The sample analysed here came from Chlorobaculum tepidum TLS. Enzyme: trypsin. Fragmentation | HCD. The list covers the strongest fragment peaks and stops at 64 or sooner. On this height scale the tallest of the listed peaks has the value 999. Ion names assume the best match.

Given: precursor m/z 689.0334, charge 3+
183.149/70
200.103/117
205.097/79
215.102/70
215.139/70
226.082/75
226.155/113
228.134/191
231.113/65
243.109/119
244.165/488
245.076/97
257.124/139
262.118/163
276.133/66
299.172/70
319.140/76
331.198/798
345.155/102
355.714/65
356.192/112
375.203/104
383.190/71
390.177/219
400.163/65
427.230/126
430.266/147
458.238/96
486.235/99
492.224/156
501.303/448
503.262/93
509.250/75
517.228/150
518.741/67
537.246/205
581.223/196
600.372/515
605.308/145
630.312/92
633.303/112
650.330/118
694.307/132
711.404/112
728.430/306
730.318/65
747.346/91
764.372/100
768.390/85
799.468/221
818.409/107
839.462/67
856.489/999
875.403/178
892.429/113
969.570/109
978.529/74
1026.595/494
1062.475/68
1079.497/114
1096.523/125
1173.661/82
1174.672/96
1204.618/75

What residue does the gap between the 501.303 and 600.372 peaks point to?
Gap of 99.069 observed, consistent with residue mass 99.068 for valine (V).

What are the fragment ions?
244.17 is y2+ | 331.20 is y3+ | 430.27 is y4+ | 501.30 is y5+ | 600.37 is y6+ | 728.43 is y7+ | 799.47 is y8+ | 856.49 is y9+ | 969.57 is y10+ | 1026.60 is y11+ | 1173.66 is y12+ | 276.13 is b3+ | 390.18 is b4+ | 537.25 is b5+ | 650.33 is b6+ | 764.37 is b7+ | 892.43 is b8+ | 1096.52 is b10+ | 226.16 is y2-H2O+ | 711.40 is y7-NH3+ | 355.71 is y7-H2O++ | 839.46 is y9-NH3+ | 633.30 is b6-NH3+ | 747.35 is b7-NH3+ | 875.40 is b8-NH3+ | 1079.50 is b10-NH3+ | 509.25 is a5+ | 200.10 is AQ internal | 205.10 is GF internal | 228.13 is LN internal | 243.11 is NQ internal | 257.12 is GAQ internal | 262.12 is FN internal | 299.17 is AQV internal | 319.14 is GFN internal | 356.19 is LNQ internal | 375.20 is NFL internal | 503.26 is FLNQ internal | 1174.67 is y12+ 13C

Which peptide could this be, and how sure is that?
AGFNFLNQFGLGAQVAVSPK
Confidence in the match: secure
Next best: nothing close

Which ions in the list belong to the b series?
b3, b4, b5, b6, b7, b8 and b10.